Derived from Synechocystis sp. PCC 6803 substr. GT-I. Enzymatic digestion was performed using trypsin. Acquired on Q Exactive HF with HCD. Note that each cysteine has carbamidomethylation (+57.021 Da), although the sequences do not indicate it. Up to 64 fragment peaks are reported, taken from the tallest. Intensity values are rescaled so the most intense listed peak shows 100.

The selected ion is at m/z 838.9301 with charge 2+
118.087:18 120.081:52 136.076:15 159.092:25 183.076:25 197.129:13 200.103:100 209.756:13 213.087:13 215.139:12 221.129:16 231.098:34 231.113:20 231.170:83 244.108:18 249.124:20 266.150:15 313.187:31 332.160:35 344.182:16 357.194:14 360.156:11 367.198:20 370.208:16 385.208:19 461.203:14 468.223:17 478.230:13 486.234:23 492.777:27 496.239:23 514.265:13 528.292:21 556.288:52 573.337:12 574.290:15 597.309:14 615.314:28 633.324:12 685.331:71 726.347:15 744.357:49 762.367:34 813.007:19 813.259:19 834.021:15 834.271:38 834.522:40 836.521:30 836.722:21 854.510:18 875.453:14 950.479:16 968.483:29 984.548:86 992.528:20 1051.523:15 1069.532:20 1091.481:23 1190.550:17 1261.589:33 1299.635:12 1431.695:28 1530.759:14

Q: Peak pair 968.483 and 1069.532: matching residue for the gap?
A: Subtraction gives 101.049, which matches the residue mass of threonine (T) (101.048).

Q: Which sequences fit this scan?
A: AQLGWEPSVTFTELV
Probability: 99%

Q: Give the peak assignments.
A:
118.087	y1
120.081	immonium F
159.092	immonium W
183.076	b2-17
200.103	b2
231.170	y2
313.187	b3
344.182	internal TEL
357.194	internal LGW
370.208	b4
385.208	internal PSVT
486.234	internal LGWE
528.292	a5
556.288	b5
633.324	internal PSVTFT
685.331	b6
950.479	b9-18
968.483	b9
992.528	y9
1051.523	b10-18
1069.532	b10
1299.635	b12-18

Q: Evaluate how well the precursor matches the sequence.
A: The deviation from the calculated m/z of 838.9301 is -0.1 ppm.

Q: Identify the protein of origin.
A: GDP-mannose 4,6-dehydratase (rfbD, P72586), residues 306 to 320.